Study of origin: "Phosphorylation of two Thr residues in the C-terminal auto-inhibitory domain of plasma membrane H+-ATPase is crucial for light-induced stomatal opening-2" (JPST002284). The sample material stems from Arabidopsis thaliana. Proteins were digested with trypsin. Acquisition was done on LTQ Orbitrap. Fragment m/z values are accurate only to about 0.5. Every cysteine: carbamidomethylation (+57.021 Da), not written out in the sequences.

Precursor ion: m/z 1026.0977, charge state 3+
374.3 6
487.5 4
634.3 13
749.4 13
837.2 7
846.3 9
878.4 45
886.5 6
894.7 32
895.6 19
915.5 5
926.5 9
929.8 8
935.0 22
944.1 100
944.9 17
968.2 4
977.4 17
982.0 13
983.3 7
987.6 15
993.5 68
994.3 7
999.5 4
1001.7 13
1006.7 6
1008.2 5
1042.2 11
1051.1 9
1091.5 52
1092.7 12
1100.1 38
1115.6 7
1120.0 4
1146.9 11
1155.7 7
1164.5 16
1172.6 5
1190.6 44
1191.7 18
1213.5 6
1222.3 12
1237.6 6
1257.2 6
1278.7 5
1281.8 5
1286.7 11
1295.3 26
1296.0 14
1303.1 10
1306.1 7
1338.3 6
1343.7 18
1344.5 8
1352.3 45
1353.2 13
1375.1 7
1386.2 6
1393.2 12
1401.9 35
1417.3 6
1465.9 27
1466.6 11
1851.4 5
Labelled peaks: y3 at 374.3 | y4 at 487.5 | y5 at 634.3 | y6 at 749.4 | y7 at 878.4 | y8 at 977.4 | y9 at 1091.5 | y10 at 1190.6 | y17++ at 968.2 | b8 at 846.3 | b11 at 1257.2 | b12 at 1386.2 | b17++ at 944.1 | b20++ at 1100.1 | b21++ at 1164.5 | b22++ at 1222.3 | b23++ at 1295.3 | b24++ at 1352.3 | b25++ at 1401.9 | y10-H2O at 1172.6 | b9-H3PO4 at 915.5 | b17-H2O++ at 935.0 | b19-H3PO4++ at 1001.7 | b20-H3PO4++ at 1051.1 | b21-H3PO4++ at 1115.6 | b23-H2O++ at 1286.7 | b16++ or b17-H3PO4++ at 894.7 | y10 isotope at 1191.7
Rank 1: KGDGDDEES(ph)EDESAENVVNVEDFLVQK, probability 75% or KGDGDDEESEDES(ph)AENVVNVEDFLVQK, probability 25%